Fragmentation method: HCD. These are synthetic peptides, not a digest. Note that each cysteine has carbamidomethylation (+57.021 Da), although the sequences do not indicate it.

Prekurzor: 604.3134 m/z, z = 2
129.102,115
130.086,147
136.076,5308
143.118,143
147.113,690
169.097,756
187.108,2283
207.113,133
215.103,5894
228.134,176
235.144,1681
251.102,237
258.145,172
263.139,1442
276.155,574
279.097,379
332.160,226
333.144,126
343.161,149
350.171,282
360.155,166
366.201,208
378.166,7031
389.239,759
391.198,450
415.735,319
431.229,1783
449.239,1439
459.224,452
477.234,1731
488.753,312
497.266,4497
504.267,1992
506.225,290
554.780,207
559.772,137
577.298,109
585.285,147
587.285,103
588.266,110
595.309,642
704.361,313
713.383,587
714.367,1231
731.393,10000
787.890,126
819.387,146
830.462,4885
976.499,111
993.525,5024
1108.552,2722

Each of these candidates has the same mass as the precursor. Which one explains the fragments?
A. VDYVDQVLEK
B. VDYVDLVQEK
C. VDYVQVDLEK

VDYVQVDLEK, listed as C. The number of matched b and y ions is 15 for A, 13 for B and 17 for C.

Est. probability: 99%
Fragment assignments: 147.11 is y1 +K, 276.16 is y2 +E, 389.24 is y3 +L, 504.27 is y4 +D, 731.39 is y6 +QV, 366.20 is y6^2, 830.46 is y7 +V, 415.74 is y7^2, 993.53 is y8 +Y, 497.27 is y8^2, 1108.55 is y9 +D, 554.78 is y9^2, 215.10 is b2 +VD, 378.17 is b3 +Y, 477.23 is b4 +V, 704.36 is b6 +QV, 819.39 is b7 +D, 129.10 is y1-H2O, 130.09 is y1-NH3, 258.15 is y2-H2O, 713.38 is y6-H2O, 714.37 is y6-NH3, 976.50 is y8-NH3, 488.75 is y8-NH3^2, 360.16 is b3-H2O, 459.22 is b4-H2O, 587.29 is b5-H2O, 588.27 is b5-NH3, 187.11 is a2, 350.17 is a3, 449.24 is a4, 595.31 is parent-H2O^2, 228.13 is VQ internal, 235.14 is YV-CO internal, 251.10 is DY-CO internal, 263.14 is YV internal, 279.10 is DY internal, 343.16 is QVD internal, 391.20 is YVQ internal, 506.23 is DYVQ internal, 136.08 is imm. Y